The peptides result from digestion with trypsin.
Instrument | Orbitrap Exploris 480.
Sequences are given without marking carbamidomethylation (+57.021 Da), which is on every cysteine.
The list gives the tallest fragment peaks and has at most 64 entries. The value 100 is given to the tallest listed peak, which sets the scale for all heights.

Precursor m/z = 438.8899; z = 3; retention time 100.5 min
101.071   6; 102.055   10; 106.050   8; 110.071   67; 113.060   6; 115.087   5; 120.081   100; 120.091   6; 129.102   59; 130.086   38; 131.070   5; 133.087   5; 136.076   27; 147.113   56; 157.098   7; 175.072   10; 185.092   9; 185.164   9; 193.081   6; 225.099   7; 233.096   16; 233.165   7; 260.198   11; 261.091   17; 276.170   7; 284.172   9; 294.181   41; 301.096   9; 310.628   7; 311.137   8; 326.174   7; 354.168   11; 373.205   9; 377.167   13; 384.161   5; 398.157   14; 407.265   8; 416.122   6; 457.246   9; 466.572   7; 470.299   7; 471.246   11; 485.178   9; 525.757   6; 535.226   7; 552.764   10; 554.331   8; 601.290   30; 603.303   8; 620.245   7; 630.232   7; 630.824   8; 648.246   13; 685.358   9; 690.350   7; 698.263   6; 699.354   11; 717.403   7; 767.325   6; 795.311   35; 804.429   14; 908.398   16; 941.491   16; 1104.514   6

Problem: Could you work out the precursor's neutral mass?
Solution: 1313.648 Da, from (m/z − 1.00728) × 3.

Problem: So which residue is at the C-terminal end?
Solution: K, that is, lysine.

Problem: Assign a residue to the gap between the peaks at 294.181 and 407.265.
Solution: A gap of 113.084 fits leucine or isoleucine (L/I), residue mass 113.084.

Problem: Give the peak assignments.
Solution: 147.113 is y1; 294.181 is y2; 407.265 is y3; 554.331 is y4; 717.403 is y5; 804.429 is y6; 941.491 is y7; 471.246 is y7++; 1104.514 is y8; 552.764 is y8++; 601.290 is y9++; 908.398 is b7; 129.102 is y1-H2O; 130.086 is y1-NH3; 276.170 is y2-H2O; 225.099 is int HS; 233.096 is int PM(+31.99)-CO; 261.091 is int PM(+31.99); 301.096 is int M(+31.99)H; 311.137 is int YF; 485.178 is int PM(+31.99)HS; 648.246 is int PM(+31.99)HSY; 795.311 is int PM(+31.99)HSYF; 110.071 is Imm-H; 120.081 is Imm-F; 136.076 is Imm-Y

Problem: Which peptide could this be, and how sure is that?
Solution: IPM(+31.99)HSYFIFK (highly likely)

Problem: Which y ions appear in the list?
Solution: y1, y2, y3, y4, y5, y6, y7, y8 and y9.

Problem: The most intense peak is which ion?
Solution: At m/z 120.081: Imm-F, corresponding to the immonium ion of phenylalanine.

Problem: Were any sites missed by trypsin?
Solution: No.